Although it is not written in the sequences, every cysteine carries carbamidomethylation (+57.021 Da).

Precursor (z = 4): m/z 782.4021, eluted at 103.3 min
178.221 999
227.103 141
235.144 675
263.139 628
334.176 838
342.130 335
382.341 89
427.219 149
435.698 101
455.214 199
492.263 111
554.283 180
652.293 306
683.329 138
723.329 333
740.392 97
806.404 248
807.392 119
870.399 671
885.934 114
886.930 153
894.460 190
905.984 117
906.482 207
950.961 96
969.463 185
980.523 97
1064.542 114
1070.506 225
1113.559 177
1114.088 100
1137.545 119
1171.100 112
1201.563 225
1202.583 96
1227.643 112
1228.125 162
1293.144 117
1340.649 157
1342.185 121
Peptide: VYALPEDLVEVKPK[GG]MVMTVFACLM[Oxidation]GR (95%); alternatively VYALPEDLVEVK[GG]PKMVMTVFACLM[Oxidation]GR (5%)
Too few site-determining ions to place the modification firmly.
Modifications: a diglycine remnant of ubiquitin on K14 and oxidation on M24; Theoretical neutral mass: 3125.5786 Da; Share of listed intensity explained: 65%; Bond coverage: 13 of 25; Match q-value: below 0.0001; Protein match: Plastin-3 (PLS3, P13797); Protein positions: 600-625; Taxon: Homo sapiens; Residues whose order the peaks leave open: V1-Y2, P5-E6, D7-L8, V9-K12, P13-V16, L23-R26
Ion assignments, assuming the first:
* 227.103 = PE internal
* 235.144 = a2
* 263.139 = b2
* 334.176 = b3
* 342.130 = PED internal
* 435.698 = y7++
* 455.214 = LPED internal
* 492.263 = y4
* 554.283 = PEDLV internal
* 652.293 = y5
* 683.329 = PEDLVE internal
* 723.329 = y6
* 806.404 = y7-CH4SO
* 870.399 = y7
* 885.934 = y14++
* 969.463 = y8
* 1070.506 = y9
* 1113.559 = y18++
* 1201.563 = y10
* 1227.643 = y20++
* 1340.649 = y22++

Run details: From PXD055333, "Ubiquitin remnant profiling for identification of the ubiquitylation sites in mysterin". organism=Homo sapiens. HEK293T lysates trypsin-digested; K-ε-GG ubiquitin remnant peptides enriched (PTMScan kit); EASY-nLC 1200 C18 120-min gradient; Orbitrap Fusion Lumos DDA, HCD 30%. Conditions of this sample: strain: HEK293T; material: cells; genotype: mysterin wild type overexpression; extract: K-ε-GG ubiquitin remnant peptide enrichment. Digestion of the proteins employed trypsin. The fragmentation method was HCD, and the measurements were made on Orbitrap Fusion Lumos.